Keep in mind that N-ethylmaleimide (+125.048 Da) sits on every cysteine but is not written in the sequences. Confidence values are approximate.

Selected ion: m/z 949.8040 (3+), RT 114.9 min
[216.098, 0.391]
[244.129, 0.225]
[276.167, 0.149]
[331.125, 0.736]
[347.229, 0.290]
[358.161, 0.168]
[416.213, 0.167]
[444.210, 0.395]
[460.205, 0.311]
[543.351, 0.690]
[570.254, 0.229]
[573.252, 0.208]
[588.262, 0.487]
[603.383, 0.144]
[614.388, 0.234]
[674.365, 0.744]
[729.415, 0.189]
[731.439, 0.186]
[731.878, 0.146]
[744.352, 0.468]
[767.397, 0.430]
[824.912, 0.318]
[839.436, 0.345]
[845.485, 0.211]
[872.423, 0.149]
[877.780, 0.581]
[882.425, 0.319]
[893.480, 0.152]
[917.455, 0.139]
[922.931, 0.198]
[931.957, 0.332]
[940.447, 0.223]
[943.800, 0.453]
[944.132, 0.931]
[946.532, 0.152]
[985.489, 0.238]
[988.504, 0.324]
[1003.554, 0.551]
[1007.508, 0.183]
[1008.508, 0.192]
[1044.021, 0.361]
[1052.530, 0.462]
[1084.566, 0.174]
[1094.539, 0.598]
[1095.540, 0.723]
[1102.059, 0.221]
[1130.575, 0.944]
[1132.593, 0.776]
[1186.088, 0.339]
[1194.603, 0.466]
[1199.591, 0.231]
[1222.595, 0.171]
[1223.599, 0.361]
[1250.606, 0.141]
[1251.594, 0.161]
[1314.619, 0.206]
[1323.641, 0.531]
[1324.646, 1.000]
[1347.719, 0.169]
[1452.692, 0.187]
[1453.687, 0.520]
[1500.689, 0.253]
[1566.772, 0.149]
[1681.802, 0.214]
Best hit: TDDKQGVQLVDDADSKEGTNGATLITR [confident]
Modifications: none; Error: +0.3 ppm; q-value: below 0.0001; Protein: Glycerol-3-phosphate acyltransferase 4, isoform D (Gpat4, A0A0B4LGJ9); Protein positions: 66-92; Protein's organism: Drosophila melanogaster; Neutral mass: 2846.390 Da
What each peak is:
int(TN)	216.098
int(DK)	244.129
y(2)	276.167
int(KEGT)	416.213
b(4)	460.205
b(5)-H2O	570.254
b(5)	588.262
y(5)	603.383
y(13)^2+	674.365
y(7)	731.439
y(14)^2+	731.878
b(7)	744.352
y(15)^2+	767.397
y(16)^2+	824.912
y(24)^3+	839.436
y(8)	845.485
y(25)^3+	877.780
y(17)^2+	882.425
b(17)^2+	922.931
y(18)^2+	931.957
precursor-H2O^3+	943.800
precursor-NH3^3+	944.132
y(9)	946.532
b(9)	985.489
y(19)^2+	988.504
y(10)	1003.554
y(20)-NH3^2+	1044.021
y(20)^2+	1052.530
b(10)	1084.566
y(21)^2+	1102.059
y(22)^2+	1130.575
y(11)	1132.593
y(23)-NH3^2+	1186.088
y(23)^2+	1194.603
b(11)	1199.591
b(12)	1314.619
y(13)	1347.719
b(14)	1500.689

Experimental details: The sample under study is from Drosophila melanogaster. Cleavage enzyme: trypsin. Instrument = Q Exactive Plus; fragmentation = HCD.